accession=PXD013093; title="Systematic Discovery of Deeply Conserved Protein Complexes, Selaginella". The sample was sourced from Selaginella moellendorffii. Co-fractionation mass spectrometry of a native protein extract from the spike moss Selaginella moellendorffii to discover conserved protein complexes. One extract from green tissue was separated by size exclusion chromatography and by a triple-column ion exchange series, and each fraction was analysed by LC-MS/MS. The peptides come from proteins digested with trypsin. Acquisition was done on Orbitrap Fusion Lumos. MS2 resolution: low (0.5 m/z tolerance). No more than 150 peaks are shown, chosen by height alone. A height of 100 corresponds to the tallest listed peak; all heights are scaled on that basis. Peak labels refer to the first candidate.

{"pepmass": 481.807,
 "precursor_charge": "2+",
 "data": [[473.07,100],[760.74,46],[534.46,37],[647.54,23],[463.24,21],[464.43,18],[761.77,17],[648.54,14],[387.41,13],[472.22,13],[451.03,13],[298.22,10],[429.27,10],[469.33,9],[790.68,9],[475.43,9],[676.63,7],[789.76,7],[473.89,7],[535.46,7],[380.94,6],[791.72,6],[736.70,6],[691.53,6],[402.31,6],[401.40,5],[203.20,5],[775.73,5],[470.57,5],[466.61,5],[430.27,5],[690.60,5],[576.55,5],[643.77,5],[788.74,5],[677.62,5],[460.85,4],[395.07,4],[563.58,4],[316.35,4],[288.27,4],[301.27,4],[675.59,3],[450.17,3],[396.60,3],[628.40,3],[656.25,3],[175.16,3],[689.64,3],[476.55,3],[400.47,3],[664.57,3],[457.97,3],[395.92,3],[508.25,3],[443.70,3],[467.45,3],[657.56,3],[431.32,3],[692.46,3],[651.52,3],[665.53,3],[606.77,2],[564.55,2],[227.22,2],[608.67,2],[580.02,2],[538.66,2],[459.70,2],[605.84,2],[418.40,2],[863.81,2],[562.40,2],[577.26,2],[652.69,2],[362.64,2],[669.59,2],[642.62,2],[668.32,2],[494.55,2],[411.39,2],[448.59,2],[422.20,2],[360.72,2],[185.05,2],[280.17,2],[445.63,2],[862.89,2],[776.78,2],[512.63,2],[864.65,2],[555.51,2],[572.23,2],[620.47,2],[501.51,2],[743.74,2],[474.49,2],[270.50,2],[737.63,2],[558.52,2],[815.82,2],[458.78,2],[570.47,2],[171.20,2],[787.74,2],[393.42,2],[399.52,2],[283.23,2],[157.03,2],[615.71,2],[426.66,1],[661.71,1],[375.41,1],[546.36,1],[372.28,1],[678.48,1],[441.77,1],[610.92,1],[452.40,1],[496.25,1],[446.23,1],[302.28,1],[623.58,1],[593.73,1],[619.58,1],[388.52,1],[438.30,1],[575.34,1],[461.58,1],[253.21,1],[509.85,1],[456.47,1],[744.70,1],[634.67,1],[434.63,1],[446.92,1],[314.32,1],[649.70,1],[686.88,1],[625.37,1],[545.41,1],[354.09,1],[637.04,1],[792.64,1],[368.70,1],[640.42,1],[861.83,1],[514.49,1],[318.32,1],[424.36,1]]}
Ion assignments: 203.20 [b2]; 298.22 [b3-H2O]; 316.35 [b3]; 387.41 [y3]; 388.52 [y3 isotope]; 411.39 [b4-H2O]; 429.27 [b4]; 473.07 [precursor-H2O^2]; 534.46 [y4]; 535.46 [y4 isotope]; 647.54 [y5]; 657.56 [b6-H2O]; 675.59 [b6]; 760.74 [y6]; 761.77 [y6 isotope]
Plausible peptides:
- TTLLFVIR: 99%
PTMs: none
Calculated mass: 961.5961 Da
Intensity explained: 40%
Backbone bonds with an ion: 5 of 7
Observed mass: 961.599 Da
Residues the ladder does not order: I7-R8